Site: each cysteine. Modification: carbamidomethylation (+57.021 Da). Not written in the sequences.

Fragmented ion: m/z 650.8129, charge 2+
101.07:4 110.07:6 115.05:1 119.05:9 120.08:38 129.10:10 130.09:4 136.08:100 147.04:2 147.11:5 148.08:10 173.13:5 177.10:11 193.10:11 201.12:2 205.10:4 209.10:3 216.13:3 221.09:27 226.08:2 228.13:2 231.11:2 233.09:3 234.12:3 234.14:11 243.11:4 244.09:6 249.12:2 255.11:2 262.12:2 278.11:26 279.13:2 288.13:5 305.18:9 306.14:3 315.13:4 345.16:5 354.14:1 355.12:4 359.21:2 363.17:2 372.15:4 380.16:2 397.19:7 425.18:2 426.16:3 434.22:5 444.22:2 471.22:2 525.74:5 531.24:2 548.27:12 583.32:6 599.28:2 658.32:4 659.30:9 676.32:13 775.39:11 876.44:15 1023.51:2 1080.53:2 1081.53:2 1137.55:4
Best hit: YGGFTVQNEASK, secure
PTMs: none | Chemical formula: C57H85N15O20 | Theoretical neutral mass: 1299.6095 Da | Mass error: +1.3 ppm | Matched intensity: 85% | Bonds covered: 11 of 11 | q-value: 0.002 | Taxon: Mus musculus | Observed mass: 1299.611 Da
Peaks accounted for:
147.11 y1
234.14 y2
305.18 y3
434.22 y4
548.27 y5
676.32 y6
775.39 y7
876.44 y8
1023.51 y9
1080.53 y10
1137.55 y11
221.09 b2
278.11 b3
425.18 b4
129.10 y1-H2O
130.09 y1-NH3
216.13 y2-H2O
531.24 y5-NH3
658.32 y6-H2O
659.30 y6-NH3
193.10 a2
397.19 a4
115.05 internal-GG
173.13 internal-TV-CO
177.10 internal-GF-CO
201.12 internal-TV
205.10 internal-GF
226.08 internal-NE-H2O
228.13 internal-VQ
231.11 internal-FT-H2O
243.11 internal-QN
244.09 internal-NE
249.12 internal-FT
262.12 internal-GGF
288.13 internal-GFT-H2O
306.14 internal-GFT
315.13 internal-NEA
354.14 internal-QNE-H2O
363.17 internal-GGFT
372.15 internal-QNE
471.22 internal-VQNE
101.07 immonium Q
120.08 immonium F
136.08 immonium Y
1081.53 y10 isotope

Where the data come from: Sample: Mus musculus. Experimental condition: strain: CD1; material: plasma; extract: heparin-bound fraction; health: normal pancreas. Proteins were cut into peptides with trypsin. Acquisition was done on Q Exactive.